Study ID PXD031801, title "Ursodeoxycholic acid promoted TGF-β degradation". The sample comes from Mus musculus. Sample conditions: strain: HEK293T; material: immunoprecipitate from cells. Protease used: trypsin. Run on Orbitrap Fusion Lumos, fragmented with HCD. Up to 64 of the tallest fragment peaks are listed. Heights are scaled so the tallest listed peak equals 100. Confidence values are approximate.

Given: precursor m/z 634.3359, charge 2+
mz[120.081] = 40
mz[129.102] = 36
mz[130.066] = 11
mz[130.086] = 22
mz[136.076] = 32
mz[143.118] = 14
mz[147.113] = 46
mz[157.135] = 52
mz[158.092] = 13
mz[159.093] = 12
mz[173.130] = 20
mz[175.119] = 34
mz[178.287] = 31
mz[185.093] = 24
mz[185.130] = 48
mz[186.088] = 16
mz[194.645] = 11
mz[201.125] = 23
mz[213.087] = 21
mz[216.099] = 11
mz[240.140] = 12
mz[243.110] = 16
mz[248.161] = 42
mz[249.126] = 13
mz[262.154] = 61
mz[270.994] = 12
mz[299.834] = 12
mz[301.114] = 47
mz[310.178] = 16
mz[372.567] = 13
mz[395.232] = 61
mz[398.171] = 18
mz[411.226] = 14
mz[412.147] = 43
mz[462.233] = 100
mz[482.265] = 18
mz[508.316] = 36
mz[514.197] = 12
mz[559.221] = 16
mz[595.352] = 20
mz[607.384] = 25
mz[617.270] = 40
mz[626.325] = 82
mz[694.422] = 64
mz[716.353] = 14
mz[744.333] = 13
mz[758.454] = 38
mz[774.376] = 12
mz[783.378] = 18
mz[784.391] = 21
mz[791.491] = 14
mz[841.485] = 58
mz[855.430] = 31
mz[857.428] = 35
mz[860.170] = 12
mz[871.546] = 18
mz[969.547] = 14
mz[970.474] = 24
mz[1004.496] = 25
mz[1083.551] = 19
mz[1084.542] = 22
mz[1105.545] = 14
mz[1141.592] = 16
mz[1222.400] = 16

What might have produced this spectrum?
{"LALDMEIATYK": "99%"}

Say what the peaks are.
129.102 [y1-H2O], 130.086 [y1-NH3], 136.076 [imm Y], 147.113 [y1], 157.135 [a2], 185.130 [b2], 310.178 [y2], 395.232 [b4-H2O], 411.226 [y3], 482.265 [y4], 595.352 [y5], 855.430 [y7], 970.474 [y8], 1083.551 [y9]
Probable second peptide in the scan: QDGQFSVLFTK (2+, m/z 635.33): 248.161 [y2], 301.114 [b3], 508.316 [y4], 607.384 [y5], 694.422 [y6], 841.485 [y7], 969.547 [y8], 1141.592 [y10]